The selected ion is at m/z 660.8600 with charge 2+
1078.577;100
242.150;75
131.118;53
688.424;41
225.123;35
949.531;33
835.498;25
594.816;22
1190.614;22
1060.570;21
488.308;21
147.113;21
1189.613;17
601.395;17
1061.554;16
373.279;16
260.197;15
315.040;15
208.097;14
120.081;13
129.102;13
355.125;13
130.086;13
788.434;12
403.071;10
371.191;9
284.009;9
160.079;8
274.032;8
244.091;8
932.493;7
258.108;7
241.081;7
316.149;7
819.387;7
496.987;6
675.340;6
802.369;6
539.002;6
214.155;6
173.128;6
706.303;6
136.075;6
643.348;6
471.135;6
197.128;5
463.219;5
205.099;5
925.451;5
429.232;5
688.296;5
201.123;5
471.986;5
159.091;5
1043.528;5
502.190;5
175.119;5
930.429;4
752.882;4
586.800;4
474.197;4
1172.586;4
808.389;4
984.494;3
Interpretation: LQENFSLDLLK selected as M+1 - very likely, 90%
Modified residues: none
Chemical formula: C60H98N14O19
Monoisotopic mass: 1318.7133 Da
Bond coverage: 9 of 10
Protein match: Large ribosomal subunit protein mL44 (MRPL44, Q9H9J2)
Residues: 79-89
Precursor neutral mass: 1319.705 Da (M+1 peak)
Residues whose order the peaks leave open: L1-Q2
Fragment matches: 147.113 = y_1, 260.197 = y_2, 373.279 = y_3, 488.308 = y_4, 601.395 = y_5, 688.424 = y_6, 835.498 = y_7, 949.531 = y_8, 1078.577 = y_9, 242.150 = b_2, 371.191 = b_3, 129.102 = y_1-H2O, 130.086 = y_1-NH3, 1060.570 = y_9-H2O, 1061.554 = y_9-NH3, 1189.613 = y_10-NH3, 594.816 = y_10-H2O(2+), 225.123 = b_2-NH3, 930.429 = b_8-NH3, 214.155 = a_2, 173.128 = internal-SL-CO, 201.123 = internal-SL, 244.091 = internal-EN, 258.108 = internal-QE, 316.149 = internal-SLD, 429.232 = internal-SLDL, 463.219 = internal-FSLD, 120.081 = F immonium, 1190.614 = y_10-NH3 isotope

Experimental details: Source species: Homo sapiens. Digestion: trypsin. The spectra were recorded with HCD fragmentation.